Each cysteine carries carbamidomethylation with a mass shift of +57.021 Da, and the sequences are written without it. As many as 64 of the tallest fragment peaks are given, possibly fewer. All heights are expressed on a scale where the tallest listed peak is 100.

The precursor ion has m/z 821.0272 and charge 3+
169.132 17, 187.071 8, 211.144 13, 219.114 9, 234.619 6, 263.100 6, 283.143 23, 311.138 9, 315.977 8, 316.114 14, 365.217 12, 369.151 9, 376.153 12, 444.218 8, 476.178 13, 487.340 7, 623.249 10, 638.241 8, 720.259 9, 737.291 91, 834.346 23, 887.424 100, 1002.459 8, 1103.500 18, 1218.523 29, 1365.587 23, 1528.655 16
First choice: M(ox)VNDFNPVYFDTDPDYFFAK
Posterior probability: 99%
Could also be: none
Modified residues: oxidation on M1; Elemental formula: C116H153N23O35S; Precursor error: -0.9 ppm; Bond coverage: 11 of 19; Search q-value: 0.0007; From protein: Transglutaminase-like superfamily protein (SAMN05444388_105216, A0A1M5P328); Species: Flavobacterium johnsoniae
Fragment matches:
219.114,a2
263.100,internal DF
283.143,internal YF-CO
311.138,internal YF
365.217,y3
444.218,y7^2
476.178,b4
623.249,b5
720.259,b6-NH3
737.291,b6
834.346,b7
887.424,y7
1002.459,y8
1103.500,y9
1218.523,y10
1365.587,y11
1528.655,y12

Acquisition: Species: Flavobacterium johnsoniae. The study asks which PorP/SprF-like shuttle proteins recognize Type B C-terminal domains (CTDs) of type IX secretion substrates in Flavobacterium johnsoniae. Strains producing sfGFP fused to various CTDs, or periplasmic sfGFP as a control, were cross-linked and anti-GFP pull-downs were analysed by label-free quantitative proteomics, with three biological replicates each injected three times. Recorded for this sample: strain: CJ1827 (streptomycin-resistant derivative of ATCC 17061); material: cell lysate; medium: Casitone Yeast Extract (CYE); extract: anti-GFP co-immunoprecipitation after DSSO cross-linking. The peptides result from digestion with trypsin. Instrument = Q Exactive Plus. Charge deconvolution was applied to those fragments whose charge was readable.